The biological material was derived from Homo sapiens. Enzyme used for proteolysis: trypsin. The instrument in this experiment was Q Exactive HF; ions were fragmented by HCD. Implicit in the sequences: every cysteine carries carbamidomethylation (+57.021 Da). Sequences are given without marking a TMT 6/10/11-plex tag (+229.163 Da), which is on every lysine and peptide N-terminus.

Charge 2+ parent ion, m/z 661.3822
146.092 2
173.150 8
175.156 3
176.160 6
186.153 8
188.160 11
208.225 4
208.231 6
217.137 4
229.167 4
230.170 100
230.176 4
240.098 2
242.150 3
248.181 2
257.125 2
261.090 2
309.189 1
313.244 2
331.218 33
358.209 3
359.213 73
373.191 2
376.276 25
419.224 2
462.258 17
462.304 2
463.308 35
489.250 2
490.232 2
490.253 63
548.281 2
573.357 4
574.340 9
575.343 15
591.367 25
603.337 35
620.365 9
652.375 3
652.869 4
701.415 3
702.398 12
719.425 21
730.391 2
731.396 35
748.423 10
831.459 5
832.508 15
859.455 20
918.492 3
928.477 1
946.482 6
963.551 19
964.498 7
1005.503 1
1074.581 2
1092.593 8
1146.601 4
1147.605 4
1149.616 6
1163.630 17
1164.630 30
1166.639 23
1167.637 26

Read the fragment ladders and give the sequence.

The precursor at m/z 661.3822 with charge 2+ has a neutral mass of 1320.750 Da.

y series from the C-terminal end, starting value H2O + H+ (19.018):
y1 376.276: +357.258 = K(+229.16)
y2 463.308: +87.032 = S
y3 591.367: +128.059 = Q
y4 719.425: +128.058 = Q
y5 832.508: +113.083 = L/I
y6 963.551: +131.043 = M
From the last y ion to the whole peptide (MH+): 358.21 = E with the terminal +229.16

The b series goes from the N-terminus, and its starting value is a proton (1.007):
b1 359.213: +358.206 = E with the terminal +229.16
b2 490.253: +131.040 = M
b3 603.337: +113.084 = L/I
b4 731.396: +128.059 = Q
b5 859.455: +128.059 = Q
b6 946.482: +87.027 = S
Delta mass, final b ion to full peptide (MH+ minus water): 357.26 = K(+229.16)

The spectrum is assigned to EMLQQSK, calculated mass 1320.748 Da. Note that the steps do not separate L from I.

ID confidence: secure
Identified fragments:
mz,ion
376.276,y1+
463.308,y2+
591.367,y3+
719.425,y4+
832.508,y5+
963.551,y6+
359.213,b1+
490.253,b2+
603.337,b3+
731.396,b4+
859.455,b5+
946.482,b6+
573.357,y3-H2O+
574.340,y3-NH3+
701.415,y4-H2O+
702.398,y4-NH3+
928.477,b6-H2O+
331.218,a1+
462.258,a2+
575.343,a3+
831.459,a5+
918.492,a6+
652.375,precursor-H2O++
652.869,precursor-NH3++
242.150,int(LQ)
257.125,int(QQ)
373.191,int(MLQ)
230.170,intact tag